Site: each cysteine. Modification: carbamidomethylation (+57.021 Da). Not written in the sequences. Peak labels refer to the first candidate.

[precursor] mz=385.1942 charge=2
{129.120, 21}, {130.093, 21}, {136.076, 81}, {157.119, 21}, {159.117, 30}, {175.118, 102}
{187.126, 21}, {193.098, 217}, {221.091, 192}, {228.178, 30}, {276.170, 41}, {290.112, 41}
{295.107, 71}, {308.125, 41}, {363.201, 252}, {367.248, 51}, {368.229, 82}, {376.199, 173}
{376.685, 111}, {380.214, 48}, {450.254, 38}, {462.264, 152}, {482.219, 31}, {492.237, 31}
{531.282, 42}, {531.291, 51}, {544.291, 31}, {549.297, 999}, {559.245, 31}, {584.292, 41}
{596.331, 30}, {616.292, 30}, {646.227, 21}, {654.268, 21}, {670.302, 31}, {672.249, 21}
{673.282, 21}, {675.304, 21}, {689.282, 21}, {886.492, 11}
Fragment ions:
ion	m/z
y1+	175.12
y2+	276.17
y3+	363.20
y4+	462.26
y5+	549.30
b2+	221.09
b3+	308.13
y5-H2O+	531.29
b3-H2O+	290.11
a2+	193.10
p-NH3++	376.69
imm Y	136.08
First choice: GYSVSTR
Confidence: 99%
PTMs: none
Molecular formula: C32H52N10O12
Error: -3.6 ppm
Explained intensity: 69%
Cleavages seen: 5 of 6
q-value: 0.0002
Observed mass: 768.374 Da
Residues the ladder does not order: G1-Y2

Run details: Proteolytic enzyme: trypsin.